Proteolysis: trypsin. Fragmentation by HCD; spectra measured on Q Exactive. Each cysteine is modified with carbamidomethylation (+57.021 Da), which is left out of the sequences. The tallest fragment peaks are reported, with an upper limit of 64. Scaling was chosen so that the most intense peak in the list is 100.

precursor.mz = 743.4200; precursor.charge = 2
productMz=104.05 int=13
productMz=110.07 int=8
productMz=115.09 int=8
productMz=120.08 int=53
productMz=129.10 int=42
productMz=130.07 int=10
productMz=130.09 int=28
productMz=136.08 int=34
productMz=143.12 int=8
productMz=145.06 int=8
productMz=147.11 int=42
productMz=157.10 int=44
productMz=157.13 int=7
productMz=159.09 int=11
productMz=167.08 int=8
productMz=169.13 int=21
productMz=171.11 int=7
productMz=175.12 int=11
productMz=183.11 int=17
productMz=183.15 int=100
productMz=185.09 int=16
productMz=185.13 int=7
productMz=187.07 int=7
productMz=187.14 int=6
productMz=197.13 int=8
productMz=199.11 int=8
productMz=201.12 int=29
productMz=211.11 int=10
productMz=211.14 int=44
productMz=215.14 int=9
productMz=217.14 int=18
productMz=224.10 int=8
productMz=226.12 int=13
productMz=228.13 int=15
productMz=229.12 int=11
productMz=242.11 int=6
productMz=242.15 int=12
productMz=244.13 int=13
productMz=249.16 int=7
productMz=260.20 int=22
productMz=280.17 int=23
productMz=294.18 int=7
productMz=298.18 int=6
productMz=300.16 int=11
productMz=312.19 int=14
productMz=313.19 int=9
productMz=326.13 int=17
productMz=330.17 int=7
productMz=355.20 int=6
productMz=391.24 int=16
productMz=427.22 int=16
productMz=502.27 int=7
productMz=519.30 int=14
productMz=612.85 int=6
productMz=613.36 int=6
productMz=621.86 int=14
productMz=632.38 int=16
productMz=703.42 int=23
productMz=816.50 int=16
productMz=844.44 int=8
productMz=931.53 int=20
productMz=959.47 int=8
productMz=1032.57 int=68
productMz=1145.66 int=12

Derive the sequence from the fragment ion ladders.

The precursor at m/z 743.4200, charge 2+, has a neutral mass of 1484.825 Da.

y series, read from the C-terminus, beginning at water plus a proton (19.018):
y1 147.11: +128.09 = K
y2 260.20: +113.09 = L/I
y3 391.24: +131.04 = M
y4 519.30: +128.06 = Q
y5 632.38: +113.08 = L/I
y6 703.42: +71.04 = A
y7 816.50: +113.08 = L/I
y8 931.53: +115.03 = D
y9 1032.57: +101.04 = T
y10 1145.66: +113.09 = L/I
Step from the last y ion to MH+: 340.17 = a gap that this step does not resolve

Beginning at a proton (1.007), read the b ions from the N-terminus:
b(n) 157.10: +156.09 = a gap (could be R, or G + V, in either order)
b(n) 244.13: +87.03 = S

b 244.13 plus y 1145.66 differs from the neutral mass plus two protons by 97.05 = P

These steps get as far as <156.09>SPLTDLALQMLK, leaving the gaps open. Mass does not tell L from I, so L stands for either.

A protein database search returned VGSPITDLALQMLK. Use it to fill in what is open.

The gap of 156.09 is VG, calculated 156.090.
Peptide mass: 1484.827 Da (calculated).

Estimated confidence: very high
Fragment ions: 147.11 -> y(1); 260.20 -> y(2); 391.24 -> y(3); 519.30 -> y(4); 632.38 -> y(5); 703.42 -> y(6); 816.50 -> y(7); 931.53 -> y(8); 1032.57 -> y(9); 1145.66 -> y(10); 621.86 -> y(11)++; 157.10 -> b(2); 244.13 -> b(3); 130.09 -> y(1)-NH3; 502.27 -> y(4)-NH3; 612.85 -> y(11)-H2O++; 226.12 -> b(3)-H2O; 129.10 -> a(2); 224.10 -> internal GSP-H2O; 242.11 -> internal GSP; 280.17 -> internal SPI-H2O; 294.18 -> internal PIT-H2O; 298.18 -> internal SPI; 300.16 -> internal DLA; 312.19 -> internal PIT; 313.19 -> internal ALQ; 330.17 -> internal ITD; 355.20 -> internal GSPI; 427.22 -> internal PITD; 104.05 -> immonium M; 613.36 -> y(11)-H2O++ M+1